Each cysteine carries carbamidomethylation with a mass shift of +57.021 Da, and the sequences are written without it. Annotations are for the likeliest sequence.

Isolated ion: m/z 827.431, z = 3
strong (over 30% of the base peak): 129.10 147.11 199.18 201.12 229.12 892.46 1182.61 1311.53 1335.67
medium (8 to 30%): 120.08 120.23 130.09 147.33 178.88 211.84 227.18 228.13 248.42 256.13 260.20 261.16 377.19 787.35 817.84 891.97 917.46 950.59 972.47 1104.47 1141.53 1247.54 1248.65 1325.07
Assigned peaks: 892.46 y7 | 199.18 a2 | 129.10 y1-H2O | 1335.67 y11 | 147.11 y1 | 227.18 b2 | 261.16 internal LF | 1248.65 y10 | 972.47 b17-NH3^2 | 891.97 y15^2 | 260.20 y2 | 120.08 imm(F) | 130.09 y1-NH3
Candidates:
#1 LLNNDKPVNHSNLEEDQLFLK [good]
Monoisotopic mass: 2479.2707 Da
Explained intensity: 49%
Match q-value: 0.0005
Species: Trichoplusia ni
Measured neutral mass: 2479.271 Da

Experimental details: Species listed for the study: Spodoptera frugiperda and Trichoplusia ni. Recorded for this sample: strain: High Five; material: cells; extract: tryptic peptides, high pH reversed-phase prefractionated; method: MaxQuant Andromeda peak list, HCD FTMS. Digestion protease: trypsin. Fragment m/z values are singly charged equivalents where a charge could be assigned, and as recorded otherwise.